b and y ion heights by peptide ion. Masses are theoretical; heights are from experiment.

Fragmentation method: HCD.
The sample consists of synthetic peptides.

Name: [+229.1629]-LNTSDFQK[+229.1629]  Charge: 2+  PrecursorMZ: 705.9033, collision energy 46
343.254 <94> [b(1)]
376.276 <82> [y(1)]
457.297 <74> [b(2)]
504.334 <34> [y(2)]
558.345 <23> [b(3)]
645.377 <14> [b(4)]
651.403 <42> [y(3)]
760.404 <100> [b(5)]
766.430 <10> [y(4)]
853.462 <10> [y(5)]
907.472 <9> [b(6)]
954.509 <5> [y(6)]
1035.531 <5> [b(7)]
1068.552 <4> [y(7)]

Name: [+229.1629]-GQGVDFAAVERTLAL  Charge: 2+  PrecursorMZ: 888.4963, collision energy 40
132.102 <5> [y(1)]
203.139 <9> [y(2)]
287.192 <38> [b(1)]
415.250 <27> [b(2)]
472.272 <32> [b(3)]
571.340 <16> [b(4)]
573.372 <31> [y(5)]
680.365 <7> [b(11)++]
686.367 <100> [b(5)]
702.414 <7> [y(6)]
730.888 <3> [b(12)++]
787.430 <4> [b(13)++]
801.483 <7> [y(7)]
833.435 <28> [b(6)]
872.520 <7> [y(8)]
904.473 <34> [b(7)]
943.557 <5> [y(9)]
975.510 <41> [b(8)]
1074.578 <10> [b(9)]
1090.625 <41> [y(10)]
1203.621 <6> [b(10)]
1205.652 <6> [y(11)]
1304.721 <3> [y(12)]
1361.742 <7> [y(13)]

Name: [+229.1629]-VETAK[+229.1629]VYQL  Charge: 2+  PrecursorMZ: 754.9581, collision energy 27
260.160 <4> [y(2)]
329.239 <26> [b(1)]
423.224 <3> [y(3)]
458.281 <18> [b(2)]
494.316 <18> [b(5)++]
543.850 <43> [b(6)++]
559.329 <6> [b(3)]
625.381 <58> [b(7)++]
630.366 <5> [b(4)]
689.411 <100> [b(8)++]
879.550 <5> [y(5)]
950.587 <4> [y(6)]
987.624 <1> [b(5)]
1051.635 <9> [y(7)]
1086.692 <3> [b(6)]
1180.677 <11> [y(8)]
1249.756 <2> [b(7)]

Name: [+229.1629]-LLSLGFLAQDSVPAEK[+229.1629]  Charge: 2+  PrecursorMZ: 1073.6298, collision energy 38
343.254 <52> [b(1)]
376.276 <38> [y(1)]
456.338 <35> [b(2)]
505.318 <14> [y(2)]
543.370 <36> [b(3)]
576.355 <4> [y(3)]
656.454 <14> [b(4)]
673.408 <100> [y(4)]
713.476 <22> [b(5)]
772.477 <5> [y(5)]
859.509 <13> [y(6)]
860.544 <22> [b(6)]
973.628 <11> [b(7)]
1044.666 <6> [b(8)]
1102.594 <3> [y(8)]
1172.724 <2> [b(9)]
1173.631 <4> [y(9)]
1286.715 <1> [y(10)]
1287.751 <6> [b(10)]
1374.783 <3> [b(11)]
1473.851 <1> [b(12)]
1490.805 <1> [y(12)]

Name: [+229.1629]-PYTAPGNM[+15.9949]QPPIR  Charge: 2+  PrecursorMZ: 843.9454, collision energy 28
175.119 <39> [y(1)]
327.223 <4> [b(1)]
385.256 <6> [y(3)]
482.309 <56> [y(4)]
490.286 <52> [b(2)]
591.334 <73> [b(3)]
610.367 <16> [y(5)]
662.371 <100> [b(4)]
816.445 <10> [b(6)]
930.488 <24> [b(7)]
1025.520 <22> [y(9)]
1077.524 <6> [b(8)]
1096.557 <11> [y(10)]
1197.604 <8> [y(11)]
1205.582 <11> [b(9)]
1512.772 <10> [b(12)]

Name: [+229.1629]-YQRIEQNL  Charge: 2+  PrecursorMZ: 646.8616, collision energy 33
132.102 <6> [y(1)]
246.145 <28> [y(2)]
374.203 <11> [y(3)]
393.234 <28> [b(1)]
395.742 <11> [b(4)++]
460.264 <94> [b(5)++]
521.292 <17> [b(2)]
524.293 <44> [b(6)++]
581.314 <100> [b(7)++]
677.393 <6> [b(3)]
772.431 <6> [y(6)]
900.490 <17> [y(7)]
919.520 <17> [b(5)]
1047.578 <11> [b(6)]

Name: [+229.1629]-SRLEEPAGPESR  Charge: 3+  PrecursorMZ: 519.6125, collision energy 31
175.119 <9> [y(1)]
237.155 <5> [b(2)++]
244.627 <2> [y(4)++]
262.151 <63> [y(2)]
273.138 <2> [y(5)++]
293.697 <1> [b(3)++]
357.182 <14> [y(7)++]
358.219 <17> [b(4)++]
422.740 <55> [b(5)++]
471.266 <4> [b(6)++]
488.246 <5> [y(4)]
506.785 <9> [b(7)++]
535.296 <23> [b(8)++]
545.268 <12> [y(5)]
583.822 <5> [b(9)++]
616.305 <7> [y(6)]
648.343 <100> [b(10)++]
691.859 <11> [b(11)++]
713.358 <45> [y(7)]
842.400 <6> [y(8)]
844.473 <3> [b(5)]
971.443 <2> [y(9)]
1012.562 <2> [b(7)]
1069.584 <3> [b(8)]
1084.527 <1> [y(10)]

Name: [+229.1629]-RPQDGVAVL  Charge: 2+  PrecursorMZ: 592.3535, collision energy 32
132.102 <5> [y(1)]
231.170 <11> [y(2)]
302.207 <1> [y(3)]
363.708 <50> [b(4)++]
386.271 <7> [b(1)]
392.219 <5> [b(5)++]
441.753 <18> [b(6)++]
477.272 <93> [b(7)++]
526.806 <100> [b(8)++]
726.410 <5> [b(4)]
783.431 <1> [b(5)]
798.436 <2> [y(8)]
882.500 <8> [b(6)]
953.537 <22> [b(7)]
1052.605 <5> [b(8)]

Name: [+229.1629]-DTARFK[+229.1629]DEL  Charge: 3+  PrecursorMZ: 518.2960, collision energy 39
132.102 <18> [y(1)]
337.195 <50> [b(4)++]
345.197 <100> [b(1)]
446.245 <59> [b(2)]
517.282 <36> [b(3)]
554.322 <9> [y(7)++]
604.845 <55> [y(8)++]
733.429 <9> [y(4)]
820.451 <5> [b(5)]
880.498 <14> [y(5)]

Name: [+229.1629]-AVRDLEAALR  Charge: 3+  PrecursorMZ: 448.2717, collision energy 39
175.119 <100> [y(1)]
278.692 <14> [b(3)++]
288.203 <12> [y(2)]
301.207 <38> [b(1)]
336.206 <32> [b(4)++]
336.706 <8> [y(6)++]
359.240 <18> [y(3)]
392.748 <5> [b(5)++]
400.276 <28> [b(2)]
430.277 <61> [y(4)]
457.269 <62> [b(6)++]
472.270 <2> [y(8)++]
492.787 <50> [b(7)++]
521.804 <5> [y(9)++]
528.306 <35> [b(8)++]
556.377 <2> [b(3)]
559.320 <38> [y(5)]
584.848 <10> [b(9)++]
672.404 <28> [y(6)]
787.431 <25> [y(7)]
913.530 <6> [b(6)]
984.568 <12> [b(7)]
1055.605 <5> [b(8)]

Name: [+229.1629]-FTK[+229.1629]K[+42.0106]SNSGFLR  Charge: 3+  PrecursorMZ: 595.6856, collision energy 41
175.119 <100> [y(1)]
288.203 <23> [y(2)]
377.239 <21> [b(1)]
418.276 <20> [b(3)++]
435.271 <4> [y(3)]
478.286 <8> [b(2)]
492.293 <12> [y(4)]
503.328 <20> [b(4)++]
546.845 <17> [b(5)++]
579.325 <12> [y(5)]
603.866 <30> [b(6)++]
647.382 <19> [b(7)++]
654.385 <10> [y(9)++]
675.893 <58> [b(8)++]
693.368 <8> [y(6)]
704.909 <15> [y(10)++]
749.427 <11> [b(9)++]
780.400 <18> [y(7)]
805.969 <14> [b(10)++]
950.505 <11> [y(8)]

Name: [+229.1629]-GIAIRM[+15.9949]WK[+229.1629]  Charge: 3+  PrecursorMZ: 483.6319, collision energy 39
281.681 <2> [y(2)++]
287.192 <12> [b(1)]
355.199 <1> [y(3)++]
370.753 <38> [b(5)++]
376.276 <68> [y(1)]
400.276 <36> [b(2)]
471.313 <100> [b(3)]
562.355 <48> [y(2)]
584.397 <26> [b(4)]
740.498 <1> [b(5)]